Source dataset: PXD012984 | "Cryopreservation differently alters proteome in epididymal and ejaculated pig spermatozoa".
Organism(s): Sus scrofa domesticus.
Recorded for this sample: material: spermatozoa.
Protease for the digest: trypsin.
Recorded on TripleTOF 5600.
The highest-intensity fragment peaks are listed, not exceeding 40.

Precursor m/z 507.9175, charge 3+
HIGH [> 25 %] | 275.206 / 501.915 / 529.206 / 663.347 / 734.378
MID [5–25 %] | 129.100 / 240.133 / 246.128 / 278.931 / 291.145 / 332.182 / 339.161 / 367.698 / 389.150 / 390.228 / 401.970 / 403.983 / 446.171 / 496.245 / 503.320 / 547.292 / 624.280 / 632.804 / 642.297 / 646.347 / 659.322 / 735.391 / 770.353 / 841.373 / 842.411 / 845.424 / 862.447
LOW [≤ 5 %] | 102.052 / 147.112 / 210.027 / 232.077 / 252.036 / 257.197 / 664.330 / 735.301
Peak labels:
y1	147.112
y2	275.206
y3	390.228
y4	503.320
y5	663.347
y5++	332.182
y6	734.378
y6++	367.698
y7	862.447
y10++	632.804
b10++	624.280
y2-H2O	257.197
y7-NH3	845.424
b2-H2O	240.133
b4-H2O	529.206
b5-H2O	642.297
b6-H2O	770.353
b7-H2O	841.373
precursor-H2O+++	501.915
int(AC[Carbamidomethyl])	232.077
int(C[Carbamidomethyl]LD)	389.150
Likeliest peptide: EKEC[Carbamidomethyl]LQAC[Carbamidomethyl]LDKK
Reliability: firm, 99%
Chemical formula: C62H108N18O22S2 | Monoisotopic mass: 1520.7327 Da | Error: -1.3 ppm | Bond coverage: 8 of 11 | From protein: Testis specific 10 (TSGA10, A0A8D1HWX1)